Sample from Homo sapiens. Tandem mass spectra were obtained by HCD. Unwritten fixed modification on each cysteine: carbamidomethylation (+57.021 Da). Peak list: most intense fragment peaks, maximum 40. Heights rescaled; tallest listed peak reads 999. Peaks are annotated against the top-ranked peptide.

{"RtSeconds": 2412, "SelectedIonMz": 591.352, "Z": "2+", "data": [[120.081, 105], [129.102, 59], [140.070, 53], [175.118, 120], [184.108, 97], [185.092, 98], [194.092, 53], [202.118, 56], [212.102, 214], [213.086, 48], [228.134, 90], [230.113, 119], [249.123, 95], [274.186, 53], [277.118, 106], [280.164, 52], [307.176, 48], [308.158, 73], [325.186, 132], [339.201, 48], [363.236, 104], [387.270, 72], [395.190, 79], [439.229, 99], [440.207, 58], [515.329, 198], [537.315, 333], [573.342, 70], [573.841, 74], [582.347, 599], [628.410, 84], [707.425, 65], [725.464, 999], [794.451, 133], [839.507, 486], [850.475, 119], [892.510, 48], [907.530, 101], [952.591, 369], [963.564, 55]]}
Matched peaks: 175.118: y_1, 274.186: y_2, 387.270: y_3, 515.329: y_4, 628.410: y_5, 725.464: y_6, 363.236: y_6²⁺, 839.507: y_7, 952.591: y_8, 230.113: b_2, 212.102: b_2-H2O, 213.086: b_2-NH3, 325.186: b_3-H2O, 439.229: b_4-H2O, 202.118: a_2, 582.347: parent-H2O²⁺, 228.134: internal IN, 339.201: internal PIQ
Possible sequences:
  QTINPIQIVR - 99%
Formula: C52H92N16O15
Calculated mass: 1180.6928 Da
Explained intensity: 66%
Backbone bonds with an ion: 8 of 9
Organism: Homo sapiens
Residues whose order the peaks leave open: Q1-T2